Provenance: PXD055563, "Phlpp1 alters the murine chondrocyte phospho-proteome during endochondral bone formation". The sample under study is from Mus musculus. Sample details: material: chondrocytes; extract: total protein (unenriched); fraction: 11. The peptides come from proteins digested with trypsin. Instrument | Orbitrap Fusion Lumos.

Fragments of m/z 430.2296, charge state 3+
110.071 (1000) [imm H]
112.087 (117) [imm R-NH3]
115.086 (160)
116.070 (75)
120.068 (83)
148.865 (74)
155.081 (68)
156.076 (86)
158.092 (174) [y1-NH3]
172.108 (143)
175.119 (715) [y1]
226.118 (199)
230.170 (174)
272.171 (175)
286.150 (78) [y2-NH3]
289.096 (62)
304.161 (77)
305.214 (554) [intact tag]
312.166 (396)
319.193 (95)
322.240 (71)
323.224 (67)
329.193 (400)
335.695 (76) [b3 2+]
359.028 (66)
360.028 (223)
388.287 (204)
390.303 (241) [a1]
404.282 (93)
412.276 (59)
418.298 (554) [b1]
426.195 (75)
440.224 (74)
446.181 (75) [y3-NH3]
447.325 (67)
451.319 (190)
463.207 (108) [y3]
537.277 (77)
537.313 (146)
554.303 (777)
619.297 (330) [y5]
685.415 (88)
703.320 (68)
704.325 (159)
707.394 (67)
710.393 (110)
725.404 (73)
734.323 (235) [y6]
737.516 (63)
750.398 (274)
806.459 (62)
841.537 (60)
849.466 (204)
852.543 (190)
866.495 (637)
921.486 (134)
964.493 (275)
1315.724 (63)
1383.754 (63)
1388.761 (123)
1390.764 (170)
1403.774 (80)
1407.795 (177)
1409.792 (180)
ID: [+304.2071]-LHDGVC[+57.0215]QR (99%)
Molecular formula: C47[13C]7H90N16[15N]2O16S; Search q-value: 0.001; Observed mass: 1287.667 Da